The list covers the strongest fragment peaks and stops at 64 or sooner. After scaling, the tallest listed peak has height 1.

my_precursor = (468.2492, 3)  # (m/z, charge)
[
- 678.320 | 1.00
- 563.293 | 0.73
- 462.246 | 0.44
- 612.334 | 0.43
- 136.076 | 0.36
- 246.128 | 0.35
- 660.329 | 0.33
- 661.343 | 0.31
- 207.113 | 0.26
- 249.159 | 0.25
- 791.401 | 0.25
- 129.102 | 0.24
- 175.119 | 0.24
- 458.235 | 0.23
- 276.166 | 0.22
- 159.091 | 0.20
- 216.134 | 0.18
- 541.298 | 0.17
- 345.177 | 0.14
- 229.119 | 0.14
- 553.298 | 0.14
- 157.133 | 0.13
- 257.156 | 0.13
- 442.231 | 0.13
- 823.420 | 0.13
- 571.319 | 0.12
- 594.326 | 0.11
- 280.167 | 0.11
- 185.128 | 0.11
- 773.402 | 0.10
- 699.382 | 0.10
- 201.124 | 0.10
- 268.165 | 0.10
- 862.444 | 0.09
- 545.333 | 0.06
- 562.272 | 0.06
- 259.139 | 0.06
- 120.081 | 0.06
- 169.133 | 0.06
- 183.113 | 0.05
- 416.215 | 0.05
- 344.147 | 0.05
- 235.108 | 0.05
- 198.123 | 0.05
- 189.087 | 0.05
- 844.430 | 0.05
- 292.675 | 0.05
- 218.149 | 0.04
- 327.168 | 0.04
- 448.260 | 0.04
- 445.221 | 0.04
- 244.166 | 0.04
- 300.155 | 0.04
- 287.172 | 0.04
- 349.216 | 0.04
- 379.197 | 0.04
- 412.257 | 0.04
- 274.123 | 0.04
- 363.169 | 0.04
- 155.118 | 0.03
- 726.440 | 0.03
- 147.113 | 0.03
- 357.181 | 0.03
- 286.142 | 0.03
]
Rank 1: SKEPVALDTWTR (prob. 99%)
Formula: C62H99N17O20; Error: +0.4 ppm; Intensity explained: 56%; Precursor neutral mass: 1401.726 Da
Fragment ions:
m/z 175.119: y1
m/z 276.166: y2
m/z 462.246: y3
m/z 563.293: y4
m/z 678.320: y5
m/z 791.401: y6
m/z 862.444: y7
m/z 216.134: b2
m/z 345.177: b3
m/z 442.231: b4
m/z 541.298: b5
m/z 612.334: b6
m/z 259.139: y2-NH3
m/z 445.221: y3-NH3
m/z 844.430: y7-H2O
m/z 198.123: b2-H2O
m/z 327.168: b3-H2O
m/z 594.326: b6-H2O
m/z 823.420: b8-NH3
m/z 157.133: AL-CO internal
m/z 185.128: AL internal
m/z 201.124: LD-CO internal
m/z 229.119: LD internal
m/z 268.165: PVA internal
m/z 300.155: ALD internal
m/z 159.091: Imm-W

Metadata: The sample under study is from Canis lupus familiaris. Conditions of this sample: strain: MDCK; material: small extracellular vesicles (100,000 g pellet) from conditioned medium; medium: culture medium without fetal bovine serum. Cleavage enzyme: trypsin. Acquired on Q Exactive.